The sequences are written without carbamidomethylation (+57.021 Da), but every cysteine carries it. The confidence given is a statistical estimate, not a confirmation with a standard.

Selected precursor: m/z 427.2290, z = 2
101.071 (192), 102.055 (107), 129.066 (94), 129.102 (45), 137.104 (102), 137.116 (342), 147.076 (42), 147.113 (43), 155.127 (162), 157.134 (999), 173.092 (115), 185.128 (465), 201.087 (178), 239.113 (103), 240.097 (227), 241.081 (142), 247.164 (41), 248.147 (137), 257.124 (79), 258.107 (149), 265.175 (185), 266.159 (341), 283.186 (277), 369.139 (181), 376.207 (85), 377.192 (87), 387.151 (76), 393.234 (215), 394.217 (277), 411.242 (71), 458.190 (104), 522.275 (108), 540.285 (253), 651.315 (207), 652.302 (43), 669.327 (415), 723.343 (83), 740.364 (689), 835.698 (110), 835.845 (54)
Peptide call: LAEEQQK[Label:13C(6)15N(2)]
Confidence: confident
PTMs: a heavy SILAC label on K7
Monoisotopic mass: 852.4432 Da
Precursor mass error: +0.2 ppm
Explained intensity: 86%
Source protein: Nucleolar transcription factor 1 (UBTF, P17480)
Organism: Homo sapiens
Precursor neutral mass: 852.443 Da
What each peak is: immonium Q = 101.07, immonium E = 102.06, y1-H2O = 137.12, y1 = 155.13, a2 = 157.13, internal AE-CO = 173.09, b2 = 185.13, internal AE = 201.09, internal EQ-H2O = 240.10, internal QQ = 257.12, internal EQ = 258.11, y2-H2O = 265.18, y2-NH3 = 266.16, y2 = 283.19, internal EEQ-H2O = 369.14, internal EEQ = 387.15, y3-H2O = 393.23, y3-NH3 = 394.22, y3 = 411.24, internal AEEQ = 458.19, y4-H2O = 522.28, y4 = 540.29, y5-H2O = 651.32, y5-NH3 = 652.30, y5 = 669.33, y6-NH3 = 723.34, y6 = 740.36

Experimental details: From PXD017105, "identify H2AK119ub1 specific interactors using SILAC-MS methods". Organism of origin: Homo sapiens. Conditions of this sample: strain: HEK293T; material: nuclear extract pull-down; extract: mononucleosome pull-down, in-gel digest; bait: H2AK119ub1 mononucleosome and unmodified H2A mononucleosome mixed. Proteins were cut into peptides with trypsin. Spectra were acquired by HCD fragmentation; the instrument was Q Exactive.